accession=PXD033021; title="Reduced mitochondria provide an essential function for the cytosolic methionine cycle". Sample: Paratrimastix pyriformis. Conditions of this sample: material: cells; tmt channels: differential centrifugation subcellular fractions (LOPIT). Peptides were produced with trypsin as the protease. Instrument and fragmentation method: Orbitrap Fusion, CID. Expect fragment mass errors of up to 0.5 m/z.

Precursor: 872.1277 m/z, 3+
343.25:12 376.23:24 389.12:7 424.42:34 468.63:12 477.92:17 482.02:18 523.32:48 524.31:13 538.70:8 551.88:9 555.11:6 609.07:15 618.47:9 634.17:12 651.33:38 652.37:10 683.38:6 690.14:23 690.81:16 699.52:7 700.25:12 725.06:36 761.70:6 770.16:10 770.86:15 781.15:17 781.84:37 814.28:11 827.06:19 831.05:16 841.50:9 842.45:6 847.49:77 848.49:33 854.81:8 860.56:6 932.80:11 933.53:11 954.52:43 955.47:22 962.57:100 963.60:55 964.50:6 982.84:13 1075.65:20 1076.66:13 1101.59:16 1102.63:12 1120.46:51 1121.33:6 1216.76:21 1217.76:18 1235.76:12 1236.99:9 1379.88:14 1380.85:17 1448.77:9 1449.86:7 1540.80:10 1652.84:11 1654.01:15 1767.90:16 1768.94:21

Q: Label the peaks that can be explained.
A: {"376.23": "y1", "523.32": "y2", "651.33": "y3", "847.49": "y5", "424.42": "y5^2", "962.57": "y6", "482.02": "y6^2", "1075.65": "y7", "538.70": "y7^2", "1235.76": "y8", "618.47": "y8^2", "700.25": "y9^2", "831.05": "y11^2", "343.25": "b1", "683.38": "b4", "841.50": "b6", "954.52": "b7", "477.92": "b7^2", "1101.59": "b8", "1216.76": "b9", "609.07": "b9^2", "770.86": "b11^2", "1652.84": "b12", "827.06": "b12^2", "1767.90": "b13", "932.80": "b14^2", "982.84": "b15^2", "1120.46": "b17^2", "690.81": "b10^2 or y9-H2O^2", "524.31": "y2 iso1", "652.37": "y3 iso1", "842.45": "b6 iso1", "848.49": "y5 iso1", "955.47": "b7 iso1", "963.60": "y6 iso1", "1076.66": "y7 iso1", "1102.63": "b8 iso1", "1217.76": "b9 iso1", "1768.94": "b13 iso1"}

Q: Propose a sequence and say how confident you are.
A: (tmt)-LPDQGTIFDYC(cam)IDPVQFK(tmt)
Certainty: 0.99

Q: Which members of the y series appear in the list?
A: y1, y2, y3, y5, y6, y7, y8, y9 and y11.